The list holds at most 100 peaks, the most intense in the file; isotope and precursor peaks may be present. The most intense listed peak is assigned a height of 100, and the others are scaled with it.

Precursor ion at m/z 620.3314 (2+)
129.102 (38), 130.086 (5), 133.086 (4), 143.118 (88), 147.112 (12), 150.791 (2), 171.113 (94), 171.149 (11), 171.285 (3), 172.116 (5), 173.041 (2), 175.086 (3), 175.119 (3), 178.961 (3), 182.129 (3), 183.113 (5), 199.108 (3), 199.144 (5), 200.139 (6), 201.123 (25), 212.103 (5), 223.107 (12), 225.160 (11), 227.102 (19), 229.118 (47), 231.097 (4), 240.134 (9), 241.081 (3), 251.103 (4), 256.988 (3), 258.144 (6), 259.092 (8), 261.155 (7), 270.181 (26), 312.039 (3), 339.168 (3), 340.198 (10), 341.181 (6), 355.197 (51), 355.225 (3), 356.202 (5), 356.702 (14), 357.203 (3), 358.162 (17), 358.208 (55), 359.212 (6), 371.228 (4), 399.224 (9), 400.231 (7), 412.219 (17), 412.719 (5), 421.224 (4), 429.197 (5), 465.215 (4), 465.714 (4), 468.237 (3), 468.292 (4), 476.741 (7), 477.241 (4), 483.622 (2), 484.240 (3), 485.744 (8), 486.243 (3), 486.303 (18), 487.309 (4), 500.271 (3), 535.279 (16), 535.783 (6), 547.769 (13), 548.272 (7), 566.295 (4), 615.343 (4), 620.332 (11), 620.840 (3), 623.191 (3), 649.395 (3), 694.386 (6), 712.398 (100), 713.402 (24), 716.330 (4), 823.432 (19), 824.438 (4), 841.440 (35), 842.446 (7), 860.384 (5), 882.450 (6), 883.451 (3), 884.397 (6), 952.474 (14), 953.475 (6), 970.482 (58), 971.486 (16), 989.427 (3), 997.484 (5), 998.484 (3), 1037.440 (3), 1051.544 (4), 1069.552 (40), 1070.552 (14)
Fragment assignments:
129.102: y1-H2O
130.086: y1-NH3
143.118: a2
147.112: y1
171.113: b2
171.149: int. VV-CO
172.116: b2 M+1
199.108: int. EP-CO
199.144: int. VV
201.123: int. VE-CO
212.103: int. PN
227.102: int. EP
229.118: int. VE
231.097: int. EE-CO
240.134: int. EK-H2O
241.081: int. EE-H2O
258.144: int. EK
259.092: int. EE
261.155: y2
270.181: b3
340.198: y3-H2O
341.181: y3-NH3
355.197: int. PEK
356.202: int. PEK M+1
356.702: y6^2
357.203: y6^2 M+1
358.162: int. VEE
358.208: y3
359.212: y3 M+1
371.228: a4
399.224: b4
412.219: y7-H2O^2
412.719: y7-H2O^2 M+1
421.224: y7^2
468.292: y4-H2O
476.741: y8-H2O^2
477.241: y8-H2O^2 M+1
484.240: int. EPEK
485.744: y8^2
486.243: y8^2 M+1
486.303: y4
487.309: y4 M+1
535.279: y9^2
535.783: y9^2 M+1
566.295: int. PEKPN
615.343: y5
620.332: precursor^2
694.386: y6-H2O
712.398: y6
713.402: y6 M+1
823.432: y7-H2O
824.438: y7-H2O M+1
841.440: y7
842.446: y7 M+1
882.450: b8
883.451: b8 M+1
952.474: y8-H2O
953.475: y8-H2O M+1
970.482: y8
971.486: y8 M+1
1051.544: y9-H2O
1069.552: y9
1070.552: y9 M+1
Proposed peptide: AVVEEPEKPNK
Estimated probability: 99%
Mods: none
Theoretical neutral mass: 1238.6507 Da
Mass error: -2.0 ppm
Cleavages seen: 9 of 10
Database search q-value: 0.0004
Termini: one end was not made by the enzyme

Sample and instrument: Biological source: Marchantia polymorpha. Digest: trypsin. Spectra from Orbitrap Exploris 480, fragmentation method HCD.